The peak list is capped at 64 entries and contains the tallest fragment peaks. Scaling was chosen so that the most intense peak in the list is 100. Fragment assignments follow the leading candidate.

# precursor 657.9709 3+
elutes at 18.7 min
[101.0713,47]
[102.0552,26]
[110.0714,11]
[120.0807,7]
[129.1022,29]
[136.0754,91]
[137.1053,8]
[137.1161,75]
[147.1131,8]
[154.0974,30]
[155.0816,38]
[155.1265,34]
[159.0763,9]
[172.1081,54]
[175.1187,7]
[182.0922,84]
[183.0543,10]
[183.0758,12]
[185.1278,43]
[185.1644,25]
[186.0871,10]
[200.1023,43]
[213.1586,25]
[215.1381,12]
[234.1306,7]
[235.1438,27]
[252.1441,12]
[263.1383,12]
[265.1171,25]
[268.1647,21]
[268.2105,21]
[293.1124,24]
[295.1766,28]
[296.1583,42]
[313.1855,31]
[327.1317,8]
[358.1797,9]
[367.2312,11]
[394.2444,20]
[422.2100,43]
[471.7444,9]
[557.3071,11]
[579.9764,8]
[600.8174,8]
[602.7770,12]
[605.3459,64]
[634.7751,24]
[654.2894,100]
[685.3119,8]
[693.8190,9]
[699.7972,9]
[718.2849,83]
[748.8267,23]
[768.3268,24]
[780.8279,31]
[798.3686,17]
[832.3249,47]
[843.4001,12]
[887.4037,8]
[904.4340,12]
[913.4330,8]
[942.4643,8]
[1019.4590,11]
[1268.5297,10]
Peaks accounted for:
  185.1278 y1+ +R(+10.01)
  718.2849 y5+
  832.3249 y6+ +N
  634.7751 y10++
  780.8279 y12++ +YE
  200.1023 b2+ +QA
  313.1855 b3+ +I
  654.2894 y5-CH4SO+
  768.3268 y6-CH4SO+
  904.4340 y7-CH4SO+
  1019.4590 y8-CH4SO+
  602.7770 y10-CH4SO++
  748.8267 y12-CH4SO++
  182.0922 b2-H2O+
  183.0758 b2-NH3+
  295.1766 b3-H2O+
  296.1583 b3-NH3+
  394.2444 b4-H2O+
  557.3071 b5-H2O+
  101.0713 a1+
  172.1081 a2+
  185.1644 int(IV-CO)
  186.0871 int(GQ)
  213.1586 int(IV)
  235.1438 int(VY-CO)
  252.1441 int(DK(+8.01))
  263.1383 int(VY)
  265.1171 int(YE-CO)
  293.1124 int(YE)
  102.0552 imm E
  136.0754 imm Y
First choice: QAIVYEGQDK(+8.01)NPEM(+15.99)C(+57.02)R(+10.01) (high)
Modifications: a heavy SILAC label on K10, oxidation on M14, carbamidomethylation on C15 and a heavy SILAC label on R16; Formula: C68[13C]12H128N18[15N]6O29S2; Theoretical neutral mass: 1970.8945 Da; Precursor error: -1.8 ppm; Bonds covered: 7 of 15; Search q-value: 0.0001

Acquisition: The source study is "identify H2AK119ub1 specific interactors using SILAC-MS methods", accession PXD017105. The sample originates from Homo sapiens. The study seeks nuclear proteins that bind specifically to nucleosomes carrying H2A lysine 119 monoubiquitination. Immobilised unmodified H2A or H2AK119ub1 mononucleosomes were incubated with SILAC light or heavy 293T nuclear extracts, and the pull-downs were combined and analysed in forward and label-swapped reverse experiments, each in duplicate. SILAC-labelled 293T nuclear extract; pull-down with biotinylated H2A or H2AK119ub1 mononucleosomes on streptavidin beads; light and heavy eluates combined, in-gel digested; nano-LC-MS/MS on Easy nLC 1000 with Q Exactive. Sample conditions: strain: HEK293T; material: nuclear extract pull-down; extract: mononucleosome pull-down, in-gel digest; bait: H2AK119ub1 mononucleosome and unmodified H2A mononucleosome mixed. Protein cleavage by trypsin. Which instrument and fragmentation? Q Exactive and HCD.